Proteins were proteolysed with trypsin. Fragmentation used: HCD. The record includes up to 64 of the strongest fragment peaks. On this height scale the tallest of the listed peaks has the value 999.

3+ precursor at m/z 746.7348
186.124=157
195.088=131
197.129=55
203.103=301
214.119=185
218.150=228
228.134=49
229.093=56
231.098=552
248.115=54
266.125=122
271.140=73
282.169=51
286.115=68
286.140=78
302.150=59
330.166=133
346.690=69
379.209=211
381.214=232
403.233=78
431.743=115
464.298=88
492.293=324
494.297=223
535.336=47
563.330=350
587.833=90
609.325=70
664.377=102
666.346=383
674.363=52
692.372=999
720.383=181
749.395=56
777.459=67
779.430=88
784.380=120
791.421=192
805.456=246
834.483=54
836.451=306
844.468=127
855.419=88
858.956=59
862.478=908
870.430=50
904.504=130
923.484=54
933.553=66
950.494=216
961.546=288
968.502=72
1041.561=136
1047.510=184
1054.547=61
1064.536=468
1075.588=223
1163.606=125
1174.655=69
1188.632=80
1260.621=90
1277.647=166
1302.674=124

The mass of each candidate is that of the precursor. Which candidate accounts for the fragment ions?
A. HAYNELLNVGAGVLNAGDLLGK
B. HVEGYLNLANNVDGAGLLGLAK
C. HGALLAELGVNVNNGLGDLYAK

It is C, HGALLAELGVNVNNGLGDLYAK. For the b and y ions, the match counts are 1 for A, 2 for B and 27 for C.

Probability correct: 99%
Ions assigned:
| m/z | ion |
|---|---|
| 186.12 | internal-VN-CO |
| 195.09 | b2+ |
| 214.12 | internal-VN |
| 218.15 | y2+ |
| 228.13 | internal-GLG |
| 229.09 | internal-NN |
| 248.12 | b3-H2O+ |
| 266.13 | b3+ |
| 271.14 | internal-GVN |
| 282.17 | b6++ |
| 286.12 | internal-NNG |
| 286.14 | internal-LGD |
| 346.69 | b7++ |
| 379.21 | b4+ |
| 381.21 | y3+ |
| 403.23 | b8++ |
| 431.74 | b9++ |
| 464.30 | a5+ |
| 492.29 | b5+ |
| 494.30 | y4+ |
| 535.34 | a6+ |
| 563.33 | b6+ |
| 587.83 | b12++ |
| 609.33 | y5+ |
| 664.38 | a7+ |
| 666.35 | y6+ |
| 674.36 | b7-H2O+ |
| 692.37 | b7+ |
| 777.46 | a8+ |
| 779.43 | y7+ |
| 805.46 | b8+ |
| 834.48 | a9+ |
| 836.45 | y8+ |
| 844.47 | b9-H2O+ |
| 862.48 | b9+ |
| 933.55 | a10+ |
| 950.49 | y9+ |
| 961.55 | b10+ |
| 1047.51 | y10-NH3+ |
| 1064.54 | y10+ |
| 1075.59 | b11+ |
| 1163.61 | y11+ |
| 1174.66 | b12+ |
| 1260.62 | y12-NH3+ |
| 1277.65 | y12+ |
Looks chimeric with: TEVAGPGFINFHLAPAFFM(+15.99)R/3 at m/z 746.71, with b2+ 231.10, b3+ 330.17, y6+ 784.38, y7+ 855.42, y8+ 968.50